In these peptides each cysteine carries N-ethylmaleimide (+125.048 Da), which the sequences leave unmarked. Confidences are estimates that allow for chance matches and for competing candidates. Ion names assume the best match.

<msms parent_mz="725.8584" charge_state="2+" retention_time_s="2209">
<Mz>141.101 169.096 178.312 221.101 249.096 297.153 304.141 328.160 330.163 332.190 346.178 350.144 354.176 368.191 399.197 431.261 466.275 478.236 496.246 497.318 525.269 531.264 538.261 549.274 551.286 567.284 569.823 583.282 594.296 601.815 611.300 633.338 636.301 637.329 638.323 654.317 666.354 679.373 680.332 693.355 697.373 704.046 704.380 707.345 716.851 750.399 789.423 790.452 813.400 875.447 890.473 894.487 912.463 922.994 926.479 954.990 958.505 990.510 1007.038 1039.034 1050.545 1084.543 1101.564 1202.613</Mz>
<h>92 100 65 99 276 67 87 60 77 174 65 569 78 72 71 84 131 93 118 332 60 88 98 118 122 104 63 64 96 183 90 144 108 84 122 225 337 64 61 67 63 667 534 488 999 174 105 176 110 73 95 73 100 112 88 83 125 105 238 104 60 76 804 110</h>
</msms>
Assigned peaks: 332.190: y3, 431.261: y4, 633.338: y6, 789.423: y8, 890.473: y9, 1101.564: y11, 551.286: y11++, 1202.613: y12, 601.815: y12++, 249.096: b2, 350.144: b3, 1084.543: y11-NH3, 221.101: a2, 716.851: p-H2O++
Best match: (pyro)-QHTPNTGVAMVGQK (0.99)
Modifications: cyclisation to pyroglutamate on the N-terminus
Chemical formula: C61H99N19O20S
Bond coverage: 7 of 13
From protein: Ribosomal protein S16-domain containing protein (FGENESH: predicted gene_13.244, A0A0K3CNJ8)
Protein positions: 69-82
Precursor neutral mass: 1449.702 Da
Residues the ladder does not order: Q1-H2, P4-N5, G7-V8, A9-M10, G12-K14

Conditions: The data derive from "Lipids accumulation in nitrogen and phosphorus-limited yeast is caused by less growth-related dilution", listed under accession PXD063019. The study's record names Yarrowia lipolytica and Rhodotorula toruloides. Experimental condition: strain: IFO0880; material: cells; method: label-free data-dependent acquisition, Orbitrap Fusion Lumos. Proteins were cut into peptides with trypsin. Which fragmentation method? HCD.